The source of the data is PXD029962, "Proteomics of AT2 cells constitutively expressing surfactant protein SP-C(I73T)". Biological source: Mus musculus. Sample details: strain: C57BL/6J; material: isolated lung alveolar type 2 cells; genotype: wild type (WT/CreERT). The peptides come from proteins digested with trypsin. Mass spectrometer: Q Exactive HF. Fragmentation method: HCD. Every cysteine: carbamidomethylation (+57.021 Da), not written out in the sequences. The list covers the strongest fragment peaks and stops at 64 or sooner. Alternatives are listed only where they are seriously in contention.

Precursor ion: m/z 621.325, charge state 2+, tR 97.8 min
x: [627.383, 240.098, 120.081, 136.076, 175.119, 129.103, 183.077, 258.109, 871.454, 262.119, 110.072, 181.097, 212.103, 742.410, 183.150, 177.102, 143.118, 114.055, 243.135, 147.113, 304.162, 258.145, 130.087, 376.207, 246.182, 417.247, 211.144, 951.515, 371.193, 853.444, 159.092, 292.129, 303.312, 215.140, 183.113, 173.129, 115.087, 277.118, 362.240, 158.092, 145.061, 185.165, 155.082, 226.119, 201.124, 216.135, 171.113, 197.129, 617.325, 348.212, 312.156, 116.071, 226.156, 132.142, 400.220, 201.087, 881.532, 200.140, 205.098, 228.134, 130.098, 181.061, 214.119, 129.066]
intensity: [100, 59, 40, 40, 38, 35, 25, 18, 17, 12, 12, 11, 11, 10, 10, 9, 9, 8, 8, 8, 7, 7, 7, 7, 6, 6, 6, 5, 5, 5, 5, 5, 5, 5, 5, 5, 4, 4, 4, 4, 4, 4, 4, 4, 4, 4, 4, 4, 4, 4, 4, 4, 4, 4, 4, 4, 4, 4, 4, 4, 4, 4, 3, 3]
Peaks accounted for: y1 +R (175.119) | y2 +E (304.162) | y3 +L (417.247) | y5 +PI (627.383) | y6 +D (742.410) | y7 +E (871.454) | b1 +[Acetyl]-A (114.055) | b2 +S (201.087) | b3 +G (258.109) | b4 +L (371.193) | y1-NH3 (158.092) | y3-NH3 (400.220) | y7-H2O (853.444) | b2-H2O (183.077) | b3-H2O (240.098) | internal GL-CO (143.118) | internal SG (145.061) | internal GL (171.113) | internal PI-CO (183.150) | internal PI (211.144) | internal LE-CO (215.140) | internal LE (243.135) | internal SGL (258.145)
ID: [Acetyl]-ASGLEDPILER - firm
Monoisotopic mass: 1240.6299 Da
Intensity explained: 54%
Organism: Mus musculus
Observed mass: 1240.635 Da